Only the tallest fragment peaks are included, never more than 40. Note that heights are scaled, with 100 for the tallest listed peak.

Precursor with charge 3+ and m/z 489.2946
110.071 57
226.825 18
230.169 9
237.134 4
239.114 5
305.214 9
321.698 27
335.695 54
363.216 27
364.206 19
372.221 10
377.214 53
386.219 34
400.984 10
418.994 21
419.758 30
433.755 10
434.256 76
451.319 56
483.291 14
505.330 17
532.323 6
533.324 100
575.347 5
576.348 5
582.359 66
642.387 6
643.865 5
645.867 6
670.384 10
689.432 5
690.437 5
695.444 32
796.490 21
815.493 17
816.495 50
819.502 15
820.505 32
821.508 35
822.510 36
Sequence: (tmtpro)-EVHTLMK(tmtpro)
Assignment confidence: 99%
PTMs: a TMTpro tag on the N-terminus and a TMTpro tag on K7
Formula: C53[13C]14H114N12[15N]4O17S
Theoretical neutral mass: 1464.8620 Da
Share of listed intensity explained: 61%
Backbone bonds with an ion: 6 of 6
Measured neutral mass: 1464.862 Da
Stretches of unproven order: none
Fragment annotation:
533.324  b_2
434.256  b_1
582.359  y_2
110.071  immonium H
451.319  y_1
335.695  b_3++
377.214  b_4-H2O++
386.219  b_4++
695.444  y_3
796.490  y_4
505.330  a_2
483.291  parent-H2O+++
433.755  b_5-H2O++
670.384  b_3
305.214  intact tag
642.387  a_3
239.114  internal-HT
237.134  internal-VH

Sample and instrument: Sample from Bdellovibrio bacteriovorus HD100. Sample conditions: strain: HD100 and K-12 MG1655; material: cell pellet; genotype: wild type; medium: Ca/HEPES buffer. Proteins were subjected to digestion with trypsin. Analysis was carried out on Orbitrap Fusion Lumos.